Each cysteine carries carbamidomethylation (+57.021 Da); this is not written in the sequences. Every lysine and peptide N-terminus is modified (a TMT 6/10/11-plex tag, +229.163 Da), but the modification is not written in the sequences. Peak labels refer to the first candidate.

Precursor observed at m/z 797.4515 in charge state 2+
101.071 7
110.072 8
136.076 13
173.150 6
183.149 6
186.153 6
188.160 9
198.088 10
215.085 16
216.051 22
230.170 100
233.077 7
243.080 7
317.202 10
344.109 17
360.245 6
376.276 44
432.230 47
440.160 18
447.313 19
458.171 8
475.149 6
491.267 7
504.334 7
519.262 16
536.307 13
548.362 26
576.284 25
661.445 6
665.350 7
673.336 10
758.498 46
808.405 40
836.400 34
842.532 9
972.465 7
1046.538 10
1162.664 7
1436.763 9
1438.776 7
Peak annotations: immonium Y = 136.08 | whole tag = 230.17 | b1 = 317.20 | y1 = 376.28 | b2 = 432.23 | y2 = 447.31 | a3 = 491.27 | b3 = 519.26 | y3 = 548.36 | b4 = 576.28 | y4 = 661.45 | b5 = 673.34 | y5 = 758.50 | a6 = 808.41 | b6 = 836.40 | b8 = 1046.54 | y9 = 1162.66
Leading candidate: SDSGPYPLTAK
Assignment confidence: 99%
Modifications: only the fixed ones
Monoisotopic mass: 1592.8816 Da
Intensity explained: 68%
Backbone bonds with an ion: 10 of 10
Protein: Titin (Ttn, A2ASS6)
Residues: 22920-22930
Protein's organism: Mus musculus
Order not fixed by the main ion series: none

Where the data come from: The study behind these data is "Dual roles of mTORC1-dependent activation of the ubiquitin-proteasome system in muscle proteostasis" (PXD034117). Sample origin: Mus musculus. Proteins were subjected to digestion with trypsin. Spectrometer: Q Exactive HF.